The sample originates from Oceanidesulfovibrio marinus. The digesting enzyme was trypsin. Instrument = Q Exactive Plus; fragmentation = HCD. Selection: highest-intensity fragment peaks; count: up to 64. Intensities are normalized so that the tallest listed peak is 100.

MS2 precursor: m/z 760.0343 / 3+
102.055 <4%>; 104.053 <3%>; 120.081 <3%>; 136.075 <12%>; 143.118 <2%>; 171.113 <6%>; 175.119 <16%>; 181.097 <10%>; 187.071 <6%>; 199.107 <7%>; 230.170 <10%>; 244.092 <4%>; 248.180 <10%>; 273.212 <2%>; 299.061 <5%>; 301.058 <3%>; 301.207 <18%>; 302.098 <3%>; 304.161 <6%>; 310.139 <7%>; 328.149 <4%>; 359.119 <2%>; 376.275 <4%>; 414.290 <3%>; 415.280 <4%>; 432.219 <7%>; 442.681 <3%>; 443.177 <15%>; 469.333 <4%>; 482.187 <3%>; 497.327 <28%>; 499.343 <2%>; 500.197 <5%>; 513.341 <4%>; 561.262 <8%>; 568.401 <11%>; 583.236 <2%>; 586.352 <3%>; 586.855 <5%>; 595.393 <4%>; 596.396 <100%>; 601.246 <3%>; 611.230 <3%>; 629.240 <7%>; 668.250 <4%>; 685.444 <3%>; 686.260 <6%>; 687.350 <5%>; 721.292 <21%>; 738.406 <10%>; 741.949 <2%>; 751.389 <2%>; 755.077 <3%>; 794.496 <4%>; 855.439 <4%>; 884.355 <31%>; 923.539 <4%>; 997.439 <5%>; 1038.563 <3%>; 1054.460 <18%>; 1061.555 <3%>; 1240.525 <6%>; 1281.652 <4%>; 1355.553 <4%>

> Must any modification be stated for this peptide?
Modified: yes (a TMT 6/10/11-plex tag on the N-terminus and carbamidomethylation on C14).

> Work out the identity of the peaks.
175.119 (y1 +R), 304.161 (y2 +E), 432.219 (y3 +Q), 561.262 (y4 +E), 721.292 (y5 +C(cam)), 884.355 (y6 +Y), 442.681 (y6++), 997.439 (y7 +L), 1054.460 (y8 +G), 1240.525 (y10 +GE), 1355.553 (y11 +D), 301.207 (b1 +(tmt)-A), 497.327 (b3 +PV), 596.396 (b4 +V), 794.496 (b6 +PT), 923.539 (b7 +E), 1038.563 (b8 +D), 1281.652 (b11 +GEG), 273.212 (a1), 469.333 (a3), 568.401 (a4), 143.118 (int GL-CO), 171.113 (int GL), 181.097 (int PT-H2O), 187.071 (int GE), 199.107 (int PT), 244.092 (int GEG), 302.098 (int EDG), 310.139 (int PTE-H2O), 328.149 (int PTE), 359.119 (int DGEG), 443.177 (int PTED), 500.197 (int PTEDG), 629.240 (int PTEDGE), 102.055 (immonium E), 136.075 (immonium Y), 230.170 (cleaved tag)

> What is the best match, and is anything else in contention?
(tmt)-APVVPTEDGEGLYC(cam)EQER
Estimated probability: 99%
Runners-up: none

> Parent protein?
UPF0434 protein DQK91_09980 (DQK91_09980, A0A6P1ZKB4), residues 18 to 35.

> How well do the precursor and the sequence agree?
The error is +1.1 ppm, given a calculated m/z of 760.0335.

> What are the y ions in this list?
y1, y2, y3, y4, y5, y6, y7, y8, y10 and y11.

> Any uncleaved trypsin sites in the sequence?
None present.